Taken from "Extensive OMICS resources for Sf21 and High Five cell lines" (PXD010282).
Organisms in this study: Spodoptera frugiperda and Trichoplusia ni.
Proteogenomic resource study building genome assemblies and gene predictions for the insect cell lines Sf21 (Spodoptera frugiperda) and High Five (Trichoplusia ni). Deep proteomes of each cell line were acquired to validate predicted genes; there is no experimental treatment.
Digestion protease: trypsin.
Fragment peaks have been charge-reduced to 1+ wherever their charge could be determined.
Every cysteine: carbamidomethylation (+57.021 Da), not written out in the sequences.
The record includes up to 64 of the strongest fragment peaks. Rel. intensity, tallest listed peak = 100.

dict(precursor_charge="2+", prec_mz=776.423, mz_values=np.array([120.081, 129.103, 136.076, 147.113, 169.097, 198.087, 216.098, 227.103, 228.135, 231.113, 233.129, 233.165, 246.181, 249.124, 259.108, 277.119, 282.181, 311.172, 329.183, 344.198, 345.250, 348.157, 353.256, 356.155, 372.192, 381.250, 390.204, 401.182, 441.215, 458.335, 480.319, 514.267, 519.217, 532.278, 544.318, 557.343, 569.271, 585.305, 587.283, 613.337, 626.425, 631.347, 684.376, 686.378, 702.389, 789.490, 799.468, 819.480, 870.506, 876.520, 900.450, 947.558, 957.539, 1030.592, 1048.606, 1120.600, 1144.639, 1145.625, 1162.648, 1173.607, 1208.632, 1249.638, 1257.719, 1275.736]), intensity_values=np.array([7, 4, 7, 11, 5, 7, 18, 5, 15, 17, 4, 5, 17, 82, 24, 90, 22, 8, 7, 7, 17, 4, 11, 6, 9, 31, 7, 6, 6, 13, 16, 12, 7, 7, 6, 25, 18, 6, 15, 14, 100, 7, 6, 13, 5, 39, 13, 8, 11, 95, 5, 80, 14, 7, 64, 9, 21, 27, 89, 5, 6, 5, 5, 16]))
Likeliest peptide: EFINTASYPALVVK
Certainty: high
Mods: none; Chemical formula: C73H114N16O21; Theoretical neutral mass: 1550.8344 Da; Intensity explained: 78%; Bond coverage: 11 of 13; Protein match: Trifunctional purine biosynthetic protein adenosine-3 (LOC113499068, A0A7E5W3W1); Position in protein: 136-149; Species: Trichoplusia ni; Observed mass: 1550.831 Da; Residues the ladder does not order: E1-F2, P9-A10
Fragment assignments: immonium F 120.08 | y1-H2O+ 129.10 | immonium Y 136.08 | y1+ 147.11 | int. PA 169.10 | int. NT-H2O 198.09 | int. NT 216.10 | int. IN 228.14 | y2+ 246.18 | a2+ 249.12 | b2-H2O+ 259.11 | b2+ 277.12 | int. PAL 282.18 | int. INT-H2O 311.17 | int. INT 329.18 | y3+ 345.25 | int. SYP 348.16 | b3-H2O+ 372.19 | int. PALV 381.25 | b3+ 390.20 | y4+ 458.34 | int. PALVV 480.32 | b5-H2O+ 587.28 | y6+ 626.43 | y7+ 789.49 | y8+ 876.52 | y9+ 947.56 | y10-H2O+ 1030.59 | y10+ 1048.61 | y11-H2O+ 1144.64 | y11-NH3+ 1145.63 | y11+ 1162.65 | y12-H2O+ 1257.72 | y12+ 1275.74